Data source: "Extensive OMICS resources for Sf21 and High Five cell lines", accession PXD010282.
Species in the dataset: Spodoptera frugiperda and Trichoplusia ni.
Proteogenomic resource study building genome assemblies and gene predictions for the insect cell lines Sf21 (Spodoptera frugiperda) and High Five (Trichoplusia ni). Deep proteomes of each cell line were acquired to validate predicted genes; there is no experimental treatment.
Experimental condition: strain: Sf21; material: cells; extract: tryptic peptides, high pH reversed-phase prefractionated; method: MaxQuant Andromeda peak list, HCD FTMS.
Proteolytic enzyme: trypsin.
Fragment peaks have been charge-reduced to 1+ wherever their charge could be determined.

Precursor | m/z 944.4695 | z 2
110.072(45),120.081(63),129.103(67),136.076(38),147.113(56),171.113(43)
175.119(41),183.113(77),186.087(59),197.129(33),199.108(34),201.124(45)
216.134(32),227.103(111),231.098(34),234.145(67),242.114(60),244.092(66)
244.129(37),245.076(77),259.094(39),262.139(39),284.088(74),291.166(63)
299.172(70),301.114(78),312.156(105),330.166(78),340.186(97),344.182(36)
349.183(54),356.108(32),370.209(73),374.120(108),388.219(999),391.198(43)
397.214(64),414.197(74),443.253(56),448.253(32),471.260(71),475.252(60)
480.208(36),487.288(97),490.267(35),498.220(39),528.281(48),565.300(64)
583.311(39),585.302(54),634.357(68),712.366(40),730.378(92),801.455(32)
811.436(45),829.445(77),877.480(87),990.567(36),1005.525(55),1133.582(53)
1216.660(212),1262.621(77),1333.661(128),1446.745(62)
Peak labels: 147.11 (y_1), 234.15 (y_2), 291.17 (y_3), 388.22 (y_4), 487.29 (y_5), 634.36 (y_6), 877.48 (y_9), 990.57 (y_10), 1216.66 (y_12), 171.11 (b_2), 299.17 (b_3), 414.20 (b_4), 129.10 (y_1-H2O), 216.13 (y_2-H2O), 370.21 (y_4-H2O), 186.09 (int(GQ)), 197.13 (int(VP)), 199.11 (int(EP-CO)), 227.10 (int(EP)), 231.10 (int(EE-CO)), 242.11 (int(PGS)), 244.09 (int(QD)), 244.13 (int(GSV)), 245.08 (int(DE)), 259.09 (int(EE)), 301.11 (int(GQD)), 340.19 (int(PEI)), 356.11 (int(DEE-H2O)), 374.12 (int(DEE)), 391.20 (int(GSVF)), 583.31 (int(PEIGSV)), 120.08 (imm F)
Top candidate: LGQDEEPEIGSVFVPGSK
How sure: confident
Other possibilities: none close
Mass error: -0.9 ppm
Explained intensity: 62%
Bonds covered: 12 of 17
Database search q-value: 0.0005
Precursor neutral mass: 1886.924 Da